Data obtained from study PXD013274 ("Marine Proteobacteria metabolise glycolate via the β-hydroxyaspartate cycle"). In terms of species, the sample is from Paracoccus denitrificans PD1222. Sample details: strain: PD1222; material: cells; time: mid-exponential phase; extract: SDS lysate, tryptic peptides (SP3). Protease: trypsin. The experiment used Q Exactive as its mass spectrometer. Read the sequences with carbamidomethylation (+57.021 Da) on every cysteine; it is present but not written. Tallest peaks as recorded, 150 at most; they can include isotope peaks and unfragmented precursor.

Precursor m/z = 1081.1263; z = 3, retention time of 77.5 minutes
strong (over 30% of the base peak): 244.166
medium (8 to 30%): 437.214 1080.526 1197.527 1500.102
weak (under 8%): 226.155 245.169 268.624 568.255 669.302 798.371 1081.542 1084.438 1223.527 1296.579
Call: DIAHMTNEDGIVTADCQFCGAHYEFDPK 0.90
Modifications: only the fixed ones | Theoretical neutral mass: 3240.3587 Da | Precursor mass error: -0.5 ppm | Share of listed intensity explained: 79% | Cleavages seen: 9 of 27 | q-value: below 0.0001 | Protein: Hsp33 protein (Pden_2573, A1B566) | Protein positions: 287-314 | Taxon: Paracoccus denitrificans | Observed mass: 3240.357 Da | Order not fixed by the main ion series: D1-H4, N7-G10, T13-F18, C19-H22, Y23-D26, P27-K28
Ion assignments: {"226.155": "y2-H2O", "244.166": "y2", "245.169": "y2 iso1", "437.214": "b4", "568.255": "b5", "669.302": "b6", "798.371": "y6", "1084.438": "b10", "1197.527": "b11", "1223.527": "y10", "1296.579": "b12"}